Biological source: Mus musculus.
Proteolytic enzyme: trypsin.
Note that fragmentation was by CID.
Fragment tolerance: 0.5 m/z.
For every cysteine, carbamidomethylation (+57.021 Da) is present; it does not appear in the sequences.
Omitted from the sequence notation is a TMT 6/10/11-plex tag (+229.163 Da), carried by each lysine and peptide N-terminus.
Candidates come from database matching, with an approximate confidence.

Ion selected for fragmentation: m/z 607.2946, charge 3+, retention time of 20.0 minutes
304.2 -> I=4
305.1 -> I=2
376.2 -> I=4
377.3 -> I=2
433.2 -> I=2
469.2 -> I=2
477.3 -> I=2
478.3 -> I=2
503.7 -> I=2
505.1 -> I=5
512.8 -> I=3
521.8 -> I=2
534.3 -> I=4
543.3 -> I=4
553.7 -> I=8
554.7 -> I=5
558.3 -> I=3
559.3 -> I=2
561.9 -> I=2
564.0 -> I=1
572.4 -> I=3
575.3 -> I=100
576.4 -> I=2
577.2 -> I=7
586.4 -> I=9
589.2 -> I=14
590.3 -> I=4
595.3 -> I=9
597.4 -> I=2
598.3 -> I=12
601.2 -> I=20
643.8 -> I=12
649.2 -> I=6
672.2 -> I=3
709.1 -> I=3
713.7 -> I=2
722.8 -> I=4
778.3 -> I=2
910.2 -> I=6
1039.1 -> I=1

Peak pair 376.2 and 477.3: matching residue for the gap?
Spacing 101.1 -> threonine (T), residue mass 101.0.

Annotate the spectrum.
601.2: precursor-18(3+), 643.8: b10(2+), 586.4: b9(2+), 577.2: b9-18(2+), 649.2: y4, 505.1: y8(2+), 534.3: y3, 376.2: y1, 722.8: b12(2+), 672.2: b11(2+), 512.8: b8-18(2+), 477.3: y2, 521.8: b8(2+), 433.2: y6(2+)

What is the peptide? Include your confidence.
DHAEEGSSEDGTK (99%)